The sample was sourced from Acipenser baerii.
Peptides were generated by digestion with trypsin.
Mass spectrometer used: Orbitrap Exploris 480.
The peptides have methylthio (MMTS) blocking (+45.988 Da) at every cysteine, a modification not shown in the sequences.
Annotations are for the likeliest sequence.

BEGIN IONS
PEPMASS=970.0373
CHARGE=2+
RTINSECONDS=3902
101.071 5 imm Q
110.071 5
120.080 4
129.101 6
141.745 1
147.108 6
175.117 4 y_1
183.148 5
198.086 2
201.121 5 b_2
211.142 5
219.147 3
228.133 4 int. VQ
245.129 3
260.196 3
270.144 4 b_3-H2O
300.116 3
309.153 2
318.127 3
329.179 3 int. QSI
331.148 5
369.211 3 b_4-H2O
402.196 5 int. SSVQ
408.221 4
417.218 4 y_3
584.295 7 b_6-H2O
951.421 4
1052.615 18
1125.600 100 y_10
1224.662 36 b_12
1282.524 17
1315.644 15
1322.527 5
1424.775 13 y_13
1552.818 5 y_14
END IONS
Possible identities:
1) ISSVQSIVPALEIANQNR, probability 90%
Modified residues: none
Elemental formula: C83H143N25O28
Calculated monoisotopic mass: 1938.0534 Da
Precursor error: +3.4 ppm
Explained intensity: 63%
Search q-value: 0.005
Neutral mass: 1938.060 Da
Residues the ladder does not order: I1-S2, S3-V4, S6-V8, P9-E12, I13-N15, Q16-N17